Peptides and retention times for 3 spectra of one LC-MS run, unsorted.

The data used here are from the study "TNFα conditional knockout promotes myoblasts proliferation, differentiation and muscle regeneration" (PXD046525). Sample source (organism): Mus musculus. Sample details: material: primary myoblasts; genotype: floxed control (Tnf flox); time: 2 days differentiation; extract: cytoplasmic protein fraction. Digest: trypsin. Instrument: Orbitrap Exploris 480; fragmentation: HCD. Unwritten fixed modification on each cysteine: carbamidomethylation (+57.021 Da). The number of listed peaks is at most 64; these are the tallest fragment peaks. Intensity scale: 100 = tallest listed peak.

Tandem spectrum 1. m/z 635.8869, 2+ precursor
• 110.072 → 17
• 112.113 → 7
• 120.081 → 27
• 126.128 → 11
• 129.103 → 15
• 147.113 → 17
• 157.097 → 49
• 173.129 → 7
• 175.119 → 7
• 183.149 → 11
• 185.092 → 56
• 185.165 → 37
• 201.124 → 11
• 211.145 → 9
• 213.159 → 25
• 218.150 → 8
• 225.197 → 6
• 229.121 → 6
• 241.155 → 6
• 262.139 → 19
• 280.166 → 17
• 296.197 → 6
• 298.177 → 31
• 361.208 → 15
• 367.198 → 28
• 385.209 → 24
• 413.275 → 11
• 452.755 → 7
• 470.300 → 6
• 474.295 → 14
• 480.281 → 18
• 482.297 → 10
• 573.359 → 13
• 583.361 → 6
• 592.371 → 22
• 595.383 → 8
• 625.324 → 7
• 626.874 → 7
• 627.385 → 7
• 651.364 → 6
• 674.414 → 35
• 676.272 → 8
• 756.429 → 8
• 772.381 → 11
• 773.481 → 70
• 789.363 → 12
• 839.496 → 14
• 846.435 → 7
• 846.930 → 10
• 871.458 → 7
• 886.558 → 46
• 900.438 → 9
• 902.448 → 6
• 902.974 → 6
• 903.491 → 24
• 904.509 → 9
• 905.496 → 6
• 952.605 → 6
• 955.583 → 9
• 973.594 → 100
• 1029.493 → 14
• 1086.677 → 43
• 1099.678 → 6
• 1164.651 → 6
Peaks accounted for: 147.113 -> y1, 262.139 -> y2, 361.208 -> y3, 474.295 -> y4, 573.359 -> y5, 674.414 -> y6, 773.481 -> y7, 886.558 -> y8, 973.594 -> y9, 1086.677 -> y10, 592.371 -> y11++, 185.092 -> b2, 298.177 -> b3, 385.209 -> b4, 129.103 -> y1-H2O, 955.583 -> y9-H2O, 583.361 -> y11-H2O++, 280.166 -> b3-H2O, 367.198 -> b4-H2O, 480.281 -> b5-H2O, 157.097 -> a2, 626.874 -> p-H2O++, 173.129 -> LS-CO internal, 183.149 -> PL-CO internal, 185.165 -> IV-CO internal, 201.124 -> LS internal, 211.145 -> PL internal, 213.159 -> IV internal, 413.275 -> LSIV internal
First choice: SPLSIVTVLVDK (99%)
RT (min): 84.8

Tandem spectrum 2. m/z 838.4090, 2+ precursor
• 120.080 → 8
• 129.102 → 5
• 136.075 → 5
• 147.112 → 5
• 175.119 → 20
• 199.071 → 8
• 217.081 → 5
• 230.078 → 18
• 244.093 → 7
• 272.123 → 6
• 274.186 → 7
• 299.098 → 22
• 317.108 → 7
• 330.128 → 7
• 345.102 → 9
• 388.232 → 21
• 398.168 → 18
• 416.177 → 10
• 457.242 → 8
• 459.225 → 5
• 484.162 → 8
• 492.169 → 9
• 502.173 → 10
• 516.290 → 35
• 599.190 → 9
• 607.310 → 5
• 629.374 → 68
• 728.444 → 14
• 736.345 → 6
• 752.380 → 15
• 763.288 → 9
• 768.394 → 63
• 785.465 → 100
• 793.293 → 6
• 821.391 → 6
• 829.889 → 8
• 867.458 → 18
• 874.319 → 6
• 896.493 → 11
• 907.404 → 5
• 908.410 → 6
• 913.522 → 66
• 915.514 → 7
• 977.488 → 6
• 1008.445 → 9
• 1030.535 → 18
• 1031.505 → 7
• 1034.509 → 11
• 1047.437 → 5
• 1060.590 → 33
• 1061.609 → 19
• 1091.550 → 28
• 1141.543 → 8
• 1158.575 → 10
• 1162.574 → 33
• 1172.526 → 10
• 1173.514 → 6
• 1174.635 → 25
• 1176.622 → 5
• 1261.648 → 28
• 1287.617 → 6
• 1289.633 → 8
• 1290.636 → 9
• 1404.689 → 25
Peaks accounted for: 175.119 -> y1, 274.186 -> y2, 388.232 -> y3, 516.290 -> y4, 629.374 -> y5, 728.444 -> y6, 785.465 -> y7, 913.522 -> y8, 1060.590 -> y9, 1174.635 -> y10, 1404.689 -> y12, 752.380 -> y13++, 272.123 -> b3, 502.173 -> b5, 763.288 -> b7, 1047.437 -> b10, 896.493 -> y8-NH3, 484.162 -> b5-H2O, 599.190 -> b6-NH3, 874.319 -> b8-NH3, 829.889 -> p-NH3++, 230.078 -> DN internal, 330.128 -> DVN(deam) internal, 345.102 -> N(deam)DN internal, 120.080 -> Imm-F
First choice: GDVN(deam)DNFQGVLQNVR (85%)
RT (min): 58.3

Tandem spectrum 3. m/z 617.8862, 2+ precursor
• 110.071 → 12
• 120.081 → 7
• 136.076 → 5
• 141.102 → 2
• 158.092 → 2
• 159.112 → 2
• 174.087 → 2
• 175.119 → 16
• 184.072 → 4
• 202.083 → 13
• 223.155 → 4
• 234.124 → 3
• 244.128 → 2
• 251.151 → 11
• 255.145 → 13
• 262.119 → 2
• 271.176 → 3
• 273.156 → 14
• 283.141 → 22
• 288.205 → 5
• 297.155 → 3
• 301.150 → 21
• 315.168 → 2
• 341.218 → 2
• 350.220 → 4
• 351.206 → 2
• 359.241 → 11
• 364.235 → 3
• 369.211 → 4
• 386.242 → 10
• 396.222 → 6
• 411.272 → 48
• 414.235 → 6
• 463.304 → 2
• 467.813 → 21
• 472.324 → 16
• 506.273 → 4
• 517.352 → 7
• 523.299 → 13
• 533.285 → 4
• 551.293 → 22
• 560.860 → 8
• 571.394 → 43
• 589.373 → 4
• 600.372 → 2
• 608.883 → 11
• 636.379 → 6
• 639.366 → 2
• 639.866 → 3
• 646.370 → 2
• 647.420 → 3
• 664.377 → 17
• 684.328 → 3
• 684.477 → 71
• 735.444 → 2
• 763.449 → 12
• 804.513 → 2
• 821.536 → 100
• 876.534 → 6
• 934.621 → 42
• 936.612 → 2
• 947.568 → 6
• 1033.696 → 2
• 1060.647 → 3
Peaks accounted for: 175.119 -> y1, 288.205 -> y2, 359.241 -> y3, 472.324 -> y4, 571.394 -> y5, 684.477 -> y6, 821.536 -> y7, 411.272 -> y7++, 934.621 -> y8, 467.813 -> y8++, 1033.696 -> y9, 517.352 -> y9++, 560.860 -> y10++, 589.373 -> y11++, 202.083 -> b3, 301.150 -> b4, 414.235 -> b5, 551.293 -> b6, 664.377 -> b7, 763.449 -> b8, 876.534 -> b9, 947.568 -> b10, 1060.647 -> b11, 158.092 -> y1-NH3, 271.176 -> y2-NH3, 804.513 -> y7-NH3, 184.072 -> b3-H2O, 283.141 -> b4-H2O, 396.222 -> b5-H2O, 533.285 -> b6-H2O, 646.370 -> b7-H2O, 174.087 -> a3, 273.156 -> a4, 386.242 -> a5, 523.299 -> a6, 636.379 -> a7, 608.883 -> p-H2O++, 223.155 -> LH-CO internal, 244.128 -> GSV internal, 251.151 -> LH internal, 350.220 -> VLH internal, 364.235 -> LHL internal, 463.304 -> VLHL internal, 110.071 -> Imm-H
First choice: GGSVLHLVLALR (99%)
RT (min): 86.0